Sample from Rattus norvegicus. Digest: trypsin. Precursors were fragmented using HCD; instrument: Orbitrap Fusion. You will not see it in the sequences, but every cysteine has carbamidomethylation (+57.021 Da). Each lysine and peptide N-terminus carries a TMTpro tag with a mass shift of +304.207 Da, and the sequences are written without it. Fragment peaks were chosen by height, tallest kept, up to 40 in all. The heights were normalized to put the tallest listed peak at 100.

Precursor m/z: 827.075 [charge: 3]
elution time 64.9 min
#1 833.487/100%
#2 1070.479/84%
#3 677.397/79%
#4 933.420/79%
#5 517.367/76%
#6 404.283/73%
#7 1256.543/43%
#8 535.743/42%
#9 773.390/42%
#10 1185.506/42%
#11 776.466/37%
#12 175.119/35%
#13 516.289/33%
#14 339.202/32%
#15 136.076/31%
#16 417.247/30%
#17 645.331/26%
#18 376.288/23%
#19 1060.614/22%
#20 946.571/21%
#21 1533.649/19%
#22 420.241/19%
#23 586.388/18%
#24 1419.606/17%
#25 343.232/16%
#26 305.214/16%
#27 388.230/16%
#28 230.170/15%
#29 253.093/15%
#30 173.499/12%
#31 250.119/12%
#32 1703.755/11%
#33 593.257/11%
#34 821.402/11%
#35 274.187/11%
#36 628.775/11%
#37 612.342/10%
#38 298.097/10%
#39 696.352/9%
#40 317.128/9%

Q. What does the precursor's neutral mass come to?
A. Result 2478.203 Da; calc: (m/z − 1.00728) × 3.

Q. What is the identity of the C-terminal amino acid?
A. Arginine, R.

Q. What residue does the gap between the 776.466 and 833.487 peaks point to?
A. Measured gap 57.021 versus residue mass 57.021: a match to glycine (G).

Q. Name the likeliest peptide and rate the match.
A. VICVGLNYADHCQEQNVR, probability 0.99

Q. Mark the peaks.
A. {"136.076": "immonium Y", "175.119": "y1", "253.093": "int(DH)", "274.187": "y2", "298.097": "int(HC)", "305.214": "tag ion", "317.128": "int(CVG)", "376.288": "a1", "388.230": "y3", "404.283": "b1", "516.289": "y4", "517.367": "b2", "535.743": "y8^2+", "593.257": "y9^2+", "628.775": "y10^2+", "645.331": "y5", "677.397": "b3", "773.390": "y6", "776.466": "b4", "821.402": "precursor-17^3+", "833.487": "b5", "933.420": "y7", "946.571": "b6", "1060.614": "b7", "1070.479": "y8", "1185.506": "y9", "1256.543": "y10", "1419.606": "y11", "1533.649": "y12", "1703.755": "y14"}

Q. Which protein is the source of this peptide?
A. Oxaloacetate tautomerase Fahd2a, mitochondrial (Fahd2a, B2RYW9), residues 108 to 125.